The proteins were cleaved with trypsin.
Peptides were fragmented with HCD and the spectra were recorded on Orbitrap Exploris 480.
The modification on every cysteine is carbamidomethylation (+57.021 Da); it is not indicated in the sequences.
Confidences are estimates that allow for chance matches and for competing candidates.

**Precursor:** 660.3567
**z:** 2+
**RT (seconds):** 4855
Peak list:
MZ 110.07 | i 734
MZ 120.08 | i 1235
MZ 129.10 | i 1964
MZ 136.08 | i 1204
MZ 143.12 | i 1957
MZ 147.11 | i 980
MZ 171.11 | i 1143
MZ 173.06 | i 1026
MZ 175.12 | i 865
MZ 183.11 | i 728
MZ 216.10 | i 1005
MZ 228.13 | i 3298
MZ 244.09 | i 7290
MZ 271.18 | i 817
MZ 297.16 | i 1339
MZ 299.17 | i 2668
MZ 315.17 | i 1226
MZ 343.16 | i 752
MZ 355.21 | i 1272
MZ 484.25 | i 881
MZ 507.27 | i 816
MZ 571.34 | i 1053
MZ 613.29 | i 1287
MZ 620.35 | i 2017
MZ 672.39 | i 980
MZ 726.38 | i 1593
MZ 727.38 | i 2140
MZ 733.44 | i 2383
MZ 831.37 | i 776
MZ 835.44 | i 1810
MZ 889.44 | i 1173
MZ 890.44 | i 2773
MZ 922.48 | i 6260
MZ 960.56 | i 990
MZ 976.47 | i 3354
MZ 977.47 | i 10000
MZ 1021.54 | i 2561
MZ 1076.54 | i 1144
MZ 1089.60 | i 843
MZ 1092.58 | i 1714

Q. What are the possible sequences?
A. AGVAVSYTPWLR (high, 99%)

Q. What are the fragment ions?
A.
ion	m/z
y7	922.48
b3	228.13
b4	299.17
y8	1021.54
y6	835.44
y9	1092.58
imm. Y	136.08
y4	571.34
y5	672.39
y1	175.12
y2-NH3	271.18
Looks chimeric with: MTENLIIFNAR/2 at m/z 661.35, with y4 507.27, y5 620.35, y6 733.44, y8 960.56, b9 1076.54, y9 1089.60